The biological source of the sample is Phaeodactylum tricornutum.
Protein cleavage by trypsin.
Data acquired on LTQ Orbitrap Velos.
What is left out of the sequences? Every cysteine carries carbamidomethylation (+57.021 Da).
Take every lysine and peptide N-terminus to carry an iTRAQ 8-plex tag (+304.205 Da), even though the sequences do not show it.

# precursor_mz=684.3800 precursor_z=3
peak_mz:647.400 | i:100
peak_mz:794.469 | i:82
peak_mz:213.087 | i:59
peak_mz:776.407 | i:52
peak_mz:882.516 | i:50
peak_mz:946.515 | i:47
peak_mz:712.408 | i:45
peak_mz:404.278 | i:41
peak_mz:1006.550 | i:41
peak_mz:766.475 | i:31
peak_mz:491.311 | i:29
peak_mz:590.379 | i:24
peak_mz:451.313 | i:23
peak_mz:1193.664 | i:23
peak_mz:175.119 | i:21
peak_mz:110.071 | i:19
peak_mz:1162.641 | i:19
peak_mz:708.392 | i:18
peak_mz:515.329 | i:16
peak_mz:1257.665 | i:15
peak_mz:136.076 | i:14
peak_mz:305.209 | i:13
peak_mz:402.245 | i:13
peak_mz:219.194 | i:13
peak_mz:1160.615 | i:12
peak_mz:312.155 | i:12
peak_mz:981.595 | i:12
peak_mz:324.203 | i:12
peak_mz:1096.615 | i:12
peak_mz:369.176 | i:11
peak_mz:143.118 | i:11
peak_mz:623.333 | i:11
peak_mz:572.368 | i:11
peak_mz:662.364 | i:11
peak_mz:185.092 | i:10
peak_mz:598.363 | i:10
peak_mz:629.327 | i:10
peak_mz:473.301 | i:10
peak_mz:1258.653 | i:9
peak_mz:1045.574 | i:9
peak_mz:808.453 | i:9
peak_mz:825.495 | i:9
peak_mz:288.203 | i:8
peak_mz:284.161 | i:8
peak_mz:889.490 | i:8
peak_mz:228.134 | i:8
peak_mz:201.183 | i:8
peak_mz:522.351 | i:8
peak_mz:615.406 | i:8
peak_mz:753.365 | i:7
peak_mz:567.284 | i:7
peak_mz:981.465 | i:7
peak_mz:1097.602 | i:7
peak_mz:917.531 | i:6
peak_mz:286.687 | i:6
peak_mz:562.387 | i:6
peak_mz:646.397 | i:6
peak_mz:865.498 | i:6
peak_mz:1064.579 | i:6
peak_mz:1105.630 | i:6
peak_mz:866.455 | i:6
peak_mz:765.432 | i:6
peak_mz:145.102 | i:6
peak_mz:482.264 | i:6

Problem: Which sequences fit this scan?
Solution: VSVGFPDVGINM[Oxidation]INLR, 0.99

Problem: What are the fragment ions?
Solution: 175.119: y(1)+, 185.092: internal PD-CO, 213.087: internal PD, 228.134: internal IN, 288.203: y(2)+, 312.155: internal PDV, 369.176: internal PDVG, 402.245: y(3)+, 404.278: b(1)+, 473.301: b(2)-H2O+, 491.311: b(2)+, 515.329: y(4)+, 562.387: a(3)+, 572.368: b(3)-H2O+, 590.379: b(3)+, 598.363: y(5)-CH4SO+, 629.327: y(11)++, 647.400: b(4)+, 662.364: y(5)+, 712.408: y(6)-CH4SO+, 766.475: a(5)+, 776.407: y(6)+, 794.469: b(5)+, 825.495: y(7)-CH4SO+, 882.516: y(8)-CH4SO+, 889.490: y(7)+, 946.515: y(8)+, 1006.550: b(7)+, 1045.574: y(9)+, 1096.615: y(10)-CH4SO+, 1105.630: b(8)+, 1160.615: y(10)+, 1162.641: b(9)+, 1193.664: y(11)-CH4SO+, 1257.665: y(11)+

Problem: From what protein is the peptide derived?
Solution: SET domain-containing protein (PHATRDRAFT_42590, B7FNU8), residues 64 to 79.

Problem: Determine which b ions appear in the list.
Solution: b1, b2, b3, b4, b5, b7, b8 and b9.

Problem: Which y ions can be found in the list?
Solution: y1, y2, y3, y4, y5, y6, y7, y8, y9, y10 and y11.

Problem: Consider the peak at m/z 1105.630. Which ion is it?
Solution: Identity of m/z 1105.630: b(8)+ - the first 8 residues (VSVGFPDV), charge 1+.